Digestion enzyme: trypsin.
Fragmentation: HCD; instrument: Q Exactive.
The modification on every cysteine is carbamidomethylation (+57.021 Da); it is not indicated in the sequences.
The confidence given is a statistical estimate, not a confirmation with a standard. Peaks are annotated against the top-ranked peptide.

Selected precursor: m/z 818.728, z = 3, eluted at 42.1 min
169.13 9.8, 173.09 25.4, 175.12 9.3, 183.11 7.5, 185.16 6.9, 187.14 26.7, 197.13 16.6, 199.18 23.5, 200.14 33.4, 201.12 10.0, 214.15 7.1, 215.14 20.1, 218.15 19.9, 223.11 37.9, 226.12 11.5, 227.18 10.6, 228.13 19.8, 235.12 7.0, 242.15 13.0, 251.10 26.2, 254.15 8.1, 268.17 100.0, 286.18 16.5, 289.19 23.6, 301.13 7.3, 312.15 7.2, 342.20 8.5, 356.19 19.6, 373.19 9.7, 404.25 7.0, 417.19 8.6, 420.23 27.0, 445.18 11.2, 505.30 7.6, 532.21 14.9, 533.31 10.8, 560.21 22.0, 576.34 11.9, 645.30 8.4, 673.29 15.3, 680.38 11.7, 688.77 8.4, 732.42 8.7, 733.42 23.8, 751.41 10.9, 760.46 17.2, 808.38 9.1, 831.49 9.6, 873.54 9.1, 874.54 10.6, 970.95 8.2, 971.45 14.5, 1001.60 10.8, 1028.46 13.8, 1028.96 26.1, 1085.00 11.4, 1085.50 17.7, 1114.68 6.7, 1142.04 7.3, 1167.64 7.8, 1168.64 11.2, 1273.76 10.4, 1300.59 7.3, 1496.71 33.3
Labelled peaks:
y2: 218.15
y3: 289.19
y4: 420.23
y5: 533.31
y6: 680.38
y7: 751.41
y12: 1300.59
y14: 1496.71
y18^2: 970.95
y19^2: 1028.46
y20^2: 1085.00
b2: 173.09
b3: 286.18
y2-H2O: 200.14
y2-NH3: 201.12
y15-H2O^2: 808.38
b3-H2O: 268.17
internal-PVD: 312.15
internal-LLD: 342.20
internal-GSYH: 445.18
y18^2+i: 971.45
y19^2+i: 1028.96
y20^2+i: 1085.50
Peptide matches: {"ATLLDGSYHPVDSSEMAFIMAAK": "confident"}
Modified residues: none | Chemical formula: C108H168N26O35S2 | Bond coverage: 12 of 22 | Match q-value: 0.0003 | Neutral mass: 2453.162 Da
Looks chimeric with: SYLGTLQIAIATTGVK, 2+, precursor 818.47. Ions: b2 251.10, y4 404.25, y5 505.30, y6 576.34, y8 760.46, y9 873.54, y10 1001.60, y11 1114.68